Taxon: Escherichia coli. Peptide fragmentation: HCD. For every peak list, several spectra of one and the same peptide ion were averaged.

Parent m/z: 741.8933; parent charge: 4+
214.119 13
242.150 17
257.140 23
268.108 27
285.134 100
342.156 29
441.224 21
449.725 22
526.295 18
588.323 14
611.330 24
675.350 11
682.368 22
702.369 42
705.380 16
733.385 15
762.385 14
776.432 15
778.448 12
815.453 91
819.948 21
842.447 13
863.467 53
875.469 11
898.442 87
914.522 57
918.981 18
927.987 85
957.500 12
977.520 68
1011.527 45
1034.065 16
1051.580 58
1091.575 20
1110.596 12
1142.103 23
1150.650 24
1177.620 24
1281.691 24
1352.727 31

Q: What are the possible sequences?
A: FHGVGLATDIVESSAKAMVHVLNNIWR
Assignment confidence: 0.99

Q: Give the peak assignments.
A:
mz,ion
588.323,y4
702.369,y5
815.453,y6
914.522,y7
1051.580,y8
526.295,y8^2
1150.650,y9
1281.691,y10
1352.727,y11
776.432,y13^2
819.948,y14^2
863.467,y15^2
927.987,y16^2
977.520,y17^2
1034.065,y18^2
1091.575,y19^2
1142.103,y20^2
1177.620,y21^2
285.134,b2
342.156,b3
441.224,b4
611.330,b6
682.368,b7
898.442,b9
449.725,b9^2
1011.527,b10
1110.596,b11
842.447,b17^2
957.500,b19^2
918.981,y16-H2O^2
257.140,a2
214.119,internal GVG
242.150,internal GLA

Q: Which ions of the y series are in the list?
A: y4, y5, y6, y7, y8, y9, y10, y11, y13, y14, y15, y16, y17, y18, y19, y20 and y21.